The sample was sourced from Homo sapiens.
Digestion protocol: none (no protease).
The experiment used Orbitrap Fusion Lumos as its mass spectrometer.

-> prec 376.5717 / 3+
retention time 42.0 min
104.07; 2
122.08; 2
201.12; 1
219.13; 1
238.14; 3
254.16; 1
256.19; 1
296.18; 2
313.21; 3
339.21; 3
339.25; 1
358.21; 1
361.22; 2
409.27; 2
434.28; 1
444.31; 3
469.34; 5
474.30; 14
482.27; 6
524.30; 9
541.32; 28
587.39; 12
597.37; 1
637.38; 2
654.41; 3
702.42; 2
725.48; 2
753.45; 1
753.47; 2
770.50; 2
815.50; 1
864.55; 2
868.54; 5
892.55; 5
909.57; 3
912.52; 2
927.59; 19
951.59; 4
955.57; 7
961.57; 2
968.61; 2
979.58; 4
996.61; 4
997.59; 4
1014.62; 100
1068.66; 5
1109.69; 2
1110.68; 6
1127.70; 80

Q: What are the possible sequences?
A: RRLDIVRSL, probability 99%

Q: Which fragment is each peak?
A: 201.12 [y2-H2O] | 219.13 [y2] | 296.18 [b2-NH3] | 313.21 [b2] | 358.21 [y3-NH3] | 409.27 [b3-NH3] | 474.30 [y4] | 524.30 [b4-NH3] | 541.32 [b4] | 587.39 [y5] | 637.38 [b5-NH3] | 654.41 [b5] | 702.42 [y6] | 725.48 [a6] | 753.47 [b6] | 815.50 [y7] | 892.55 [b7-NH3] | 909.57 [b7] | 968.61 [a8] | 979.58 [b8-NH3] | 996.61 [b8] | 1127.70 [prec]

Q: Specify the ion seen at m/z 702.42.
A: For m/z 702.42, the assignment is y6: the last 6 residues (DIVRSL), charge 1+.

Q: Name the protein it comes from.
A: von Hippel-Lindau disease tumor suppressor (VHL, P40337), residues 176 to 184.